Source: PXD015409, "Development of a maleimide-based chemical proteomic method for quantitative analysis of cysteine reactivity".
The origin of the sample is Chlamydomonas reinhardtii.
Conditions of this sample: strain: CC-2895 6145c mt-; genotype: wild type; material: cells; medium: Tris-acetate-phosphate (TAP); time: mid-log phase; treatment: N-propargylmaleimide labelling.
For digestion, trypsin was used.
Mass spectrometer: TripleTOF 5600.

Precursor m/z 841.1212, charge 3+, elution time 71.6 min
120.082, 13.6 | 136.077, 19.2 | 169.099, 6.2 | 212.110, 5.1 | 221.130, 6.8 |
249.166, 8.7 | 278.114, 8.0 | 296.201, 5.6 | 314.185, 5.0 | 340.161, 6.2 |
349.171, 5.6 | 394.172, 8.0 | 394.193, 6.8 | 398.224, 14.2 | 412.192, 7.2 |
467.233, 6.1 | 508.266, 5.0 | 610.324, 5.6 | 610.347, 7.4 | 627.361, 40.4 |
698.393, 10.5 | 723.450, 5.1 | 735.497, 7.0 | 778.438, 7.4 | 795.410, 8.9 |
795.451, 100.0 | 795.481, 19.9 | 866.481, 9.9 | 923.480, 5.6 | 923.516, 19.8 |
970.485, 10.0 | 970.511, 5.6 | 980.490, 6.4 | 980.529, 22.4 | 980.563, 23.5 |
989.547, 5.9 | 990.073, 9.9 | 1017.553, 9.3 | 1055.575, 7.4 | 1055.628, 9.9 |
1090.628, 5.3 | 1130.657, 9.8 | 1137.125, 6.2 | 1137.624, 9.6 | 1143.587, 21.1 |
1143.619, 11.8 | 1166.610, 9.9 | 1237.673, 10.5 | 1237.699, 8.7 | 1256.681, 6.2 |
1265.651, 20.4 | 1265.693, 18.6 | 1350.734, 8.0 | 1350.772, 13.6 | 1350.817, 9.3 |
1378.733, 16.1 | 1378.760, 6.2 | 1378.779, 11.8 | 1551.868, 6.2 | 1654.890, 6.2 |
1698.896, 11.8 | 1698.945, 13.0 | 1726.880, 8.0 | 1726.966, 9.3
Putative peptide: FTYMTGLRPVVIYGGAPAPNQLR - confident, 99%
Mods: none
Explained intensity: 60%
Bond coverage: 13 of 22
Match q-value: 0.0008
Organism: Chlamydomonas reinhardtii
Precursor neutral mass: 2520.342 Da
Stretches of unproven order: F1-T2, T5-R8, P9-V10, P19-R23
Annotated peaks: 120.082 Imm-F; 136.077 Imm-Y; 169.099 int. AP; 221.130 a2; 278.114 int. YGG; 314.185 y5^2; 340.161 int. PNQ; 394.172 b3-18; 398.224 y7^2; 412.192 b3; 610.324 y5-17; 627.361 y5; 698.393 y6; 795.451 y7; 866.481 y8; 923.516 y9; 970.485 b8; 980.529 y10; 990.073 y19^2; 1055.575 y20^2; 1137.125 y21^2; 1137.624 y21^2 isotope; 1143.587 y11; 1166.610 b10; 1237.673 a11; 1256.681 y12; 1265.651 b11; 1350.772 a12; 1378.760 b12; 1551.868 y15; 1726.880 b16